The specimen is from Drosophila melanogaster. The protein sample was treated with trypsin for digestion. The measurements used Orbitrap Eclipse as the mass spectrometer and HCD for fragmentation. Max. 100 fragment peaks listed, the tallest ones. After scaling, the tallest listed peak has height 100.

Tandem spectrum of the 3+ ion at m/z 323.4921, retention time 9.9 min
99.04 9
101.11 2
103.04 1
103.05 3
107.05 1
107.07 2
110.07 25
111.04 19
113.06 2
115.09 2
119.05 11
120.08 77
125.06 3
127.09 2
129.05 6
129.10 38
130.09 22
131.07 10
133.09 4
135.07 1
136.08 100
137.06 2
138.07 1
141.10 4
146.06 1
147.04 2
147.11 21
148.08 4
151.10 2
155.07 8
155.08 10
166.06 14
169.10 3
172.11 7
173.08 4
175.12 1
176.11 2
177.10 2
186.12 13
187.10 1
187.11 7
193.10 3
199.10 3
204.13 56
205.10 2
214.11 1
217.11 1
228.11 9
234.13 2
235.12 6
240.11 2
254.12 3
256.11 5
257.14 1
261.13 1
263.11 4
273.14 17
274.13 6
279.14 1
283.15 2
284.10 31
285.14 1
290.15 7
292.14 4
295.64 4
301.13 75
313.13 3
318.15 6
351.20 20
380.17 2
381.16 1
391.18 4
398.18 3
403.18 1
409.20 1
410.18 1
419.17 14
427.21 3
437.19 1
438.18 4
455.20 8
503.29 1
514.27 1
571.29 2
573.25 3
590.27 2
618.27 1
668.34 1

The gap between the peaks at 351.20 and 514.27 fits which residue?
The spacing of 163.07 matches tyrosine (Y), whose residue mass is 163.06.

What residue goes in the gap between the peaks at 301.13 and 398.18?
Between the peaks lies a gap of 97.05, matching proline (P), for which the residue mass is 97.05.

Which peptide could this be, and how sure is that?
YHPGYFGK
Probability: 0.99

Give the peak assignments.
m/z 101.11: Imm-K
m/z 110.07: Imm-H
m/z 120.08: Imm-F
m/z 127.09: PG-CO internal
m/z 129.10: y(1)-H2O
m/z 130.09: y(1)-NH3
m/z 136.08: Imm-Y
m/z 147.11: y(1)
m/z 155.08: PG internal
m/z 176.11: y(3)(2+)
m/z 177.10: FG-CO internal
m/z 186.12: y(2)-H2O
m/z 187.11: y(2)-NH3
m/z 204.13: y(2)
m/z 205.10: FG internal
m/z 235.12: HP internal
m/z 273.14: a(2)
m/z 292.14: HPG internal
m/z 301.13: b(2)
m/z 318.15: PGY internal
m/z 351.20: y(3)
m/z 380.17: b(3)-H2O
m/z 398.18: b(3)
m/z 427.21: a(4)
m/z 437.19: b(4)-H2O
m/z 455.20: b(4)
m/z 514.27: y(4)
m/z 571.29: y(5)
m/z 590.27: a(5)
m/z 618.27: b(5)
m/z 668.34: y(6)

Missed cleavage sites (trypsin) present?
The peptide contains none.

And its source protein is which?
Large ribosomal subunit protein uL15 (RpL27A, P41092), residues 49 to 56.